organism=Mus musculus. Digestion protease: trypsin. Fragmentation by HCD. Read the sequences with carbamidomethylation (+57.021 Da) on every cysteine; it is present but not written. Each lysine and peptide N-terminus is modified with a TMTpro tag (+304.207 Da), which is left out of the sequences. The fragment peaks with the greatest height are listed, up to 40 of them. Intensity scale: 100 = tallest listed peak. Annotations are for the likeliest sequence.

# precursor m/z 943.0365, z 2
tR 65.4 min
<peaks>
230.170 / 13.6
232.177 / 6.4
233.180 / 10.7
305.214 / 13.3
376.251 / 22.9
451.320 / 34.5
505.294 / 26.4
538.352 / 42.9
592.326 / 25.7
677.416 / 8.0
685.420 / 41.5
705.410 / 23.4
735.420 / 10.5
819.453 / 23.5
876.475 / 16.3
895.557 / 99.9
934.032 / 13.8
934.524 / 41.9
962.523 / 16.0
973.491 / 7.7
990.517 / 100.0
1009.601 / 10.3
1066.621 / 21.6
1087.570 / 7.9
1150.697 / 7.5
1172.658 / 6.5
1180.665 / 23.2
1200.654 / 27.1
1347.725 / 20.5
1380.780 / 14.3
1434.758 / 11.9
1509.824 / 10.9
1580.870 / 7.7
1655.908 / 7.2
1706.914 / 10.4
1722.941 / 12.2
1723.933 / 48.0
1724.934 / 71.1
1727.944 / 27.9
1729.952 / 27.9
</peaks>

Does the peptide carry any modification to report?
Modifications to report: none.

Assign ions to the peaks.
| m/z | ion |
|---|---|
| 451.32 | y1 +K |
| 538.35 | y2 +S |
| 685.42 | y3 +F |
| 895.56 | y5 +PL |
| 1009.60 | y6 +N |
| 1066.62 | y7 +G |
| 1180.67 | y8 +N |
| 1380.78 | y10 +SL |
| 1509.82 | y11 +E |
| 376.25 | b1 +A |
| 505.29 | b2 +E |
| 592.33 | b3 +S |
| 705.41 | b4 +L |
| 819.45 | b5 +N |
| 876.48 | b6 +G |
| 990.52 | b7 +N |
| 1087.57 | b8 +P |
| 1200.65 | b9 +L |
| 1347.73 | b10 +F |
| 1434.76 | b11 +S |
| 973.49 | b7-NH3 |
| 677.42 | a4 |
| 962.52 | a7 |
| 1172.66 | a9 |
| 934.03 | parent-H2O^2 |
| 934.52 | parent-NH3^2 |
| 305.21 | intact tag |

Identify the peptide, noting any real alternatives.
{"AESLNGNPLFSK": 0.99}

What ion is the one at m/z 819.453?
m/z 819.453 = b5; the first 5 residues (AESLN), charge 1+.

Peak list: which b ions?
b1, b2, b3, b4, b5, b6, b7, b8, b9, b10 and b11.

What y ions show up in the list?
y1, y2, y3, y5, y6, y7, y8, y10 and y11.